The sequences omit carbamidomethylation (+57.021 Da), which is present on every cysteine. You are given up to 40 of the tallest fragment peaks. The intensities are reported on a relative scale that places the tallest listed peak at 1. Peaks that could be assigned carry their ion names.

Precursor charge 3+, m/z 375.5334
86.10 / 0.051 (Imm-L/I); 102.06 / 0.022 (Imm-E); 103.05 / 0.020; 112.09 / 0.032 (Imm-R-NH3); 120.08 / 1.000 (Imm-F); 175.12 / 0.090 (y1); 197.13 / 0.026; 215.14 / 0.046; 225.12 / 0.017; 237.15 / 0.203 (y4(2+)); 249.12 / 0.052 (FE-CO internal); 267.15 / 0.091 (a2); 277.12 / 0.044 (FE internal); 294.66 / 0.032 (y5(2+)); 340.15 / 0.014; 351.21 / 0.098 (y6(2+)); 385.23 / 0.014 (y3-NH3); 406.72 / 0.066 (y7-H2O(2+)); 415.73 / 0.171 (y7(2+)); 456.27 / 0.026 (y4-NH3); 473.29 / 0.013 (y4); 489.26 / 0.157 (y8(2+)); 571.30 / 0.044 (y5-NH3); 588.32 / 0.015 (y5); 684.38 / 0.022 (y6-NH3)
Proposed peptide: FFELDAARR (near certain, 99%)
PTMs: none
Precursor error: +0.8 ppm
Backbone bonds with an ion: 6 of 8
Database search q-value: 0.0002
Protein: Soluble lytic murein transglycosylase SdpA (sdpA, A0A0H3C7P1)
Organism: Caulobacter vibrioides
Precursor neutral mass: 1123.578 Da
Peptide ends: one end was not made by the enzyme

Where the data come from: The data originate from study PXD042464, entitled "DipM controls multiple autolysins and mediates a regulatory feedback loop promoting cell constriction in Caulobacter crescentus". Sample species: Caulobacter vibrioides. Experimental condition: strain: NA1000 derivative; material: cells; extract: anti-FLAG co-immunoprecipitation after formaldehyde crosslinking. The peptides result from digestion with trypsin. The mass spectrometer used was Q Exactive Plus, with HCD as the fragmentation method.